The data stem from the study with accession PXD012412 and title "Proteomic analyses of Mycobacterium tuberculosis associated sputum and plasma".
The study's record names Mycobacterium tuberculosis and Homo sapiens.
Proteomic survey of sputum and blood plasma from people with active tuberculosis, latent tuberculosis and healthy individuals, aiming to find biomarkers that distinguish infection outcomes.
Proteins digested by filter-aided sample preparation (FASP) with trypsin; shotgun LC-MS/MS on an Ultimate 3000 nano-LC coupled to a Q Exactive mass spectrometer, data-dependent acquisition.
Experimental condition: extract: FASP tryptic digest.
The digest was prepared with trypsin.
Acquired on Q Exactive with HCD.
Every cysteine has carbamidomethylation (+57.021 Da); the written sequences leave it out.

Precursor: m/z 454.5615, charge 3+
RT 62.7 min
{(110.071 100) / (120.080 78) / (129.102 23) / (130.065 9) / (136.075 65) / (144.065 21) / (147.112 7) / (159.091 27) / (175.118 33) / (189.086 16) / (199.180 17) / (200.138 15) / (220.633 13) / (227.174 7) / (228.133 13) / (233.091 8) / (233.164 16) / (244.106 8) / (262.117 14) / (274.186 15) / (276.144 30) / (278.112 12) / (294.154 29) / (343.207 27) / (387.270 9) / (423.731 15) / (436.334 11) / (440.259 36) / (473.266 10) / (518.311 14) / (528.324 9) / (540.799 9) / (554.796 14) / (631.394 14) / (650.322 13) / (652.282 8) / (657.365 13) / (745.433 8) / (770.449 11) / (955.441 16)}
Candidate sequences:
  LGVHPLSCHGWV (0.60)
Precursor neutral mass: 1360.663 Da
Annotated peaks:
mz,ion
110.071,immonium H
159.091,immonium W
955.441,y8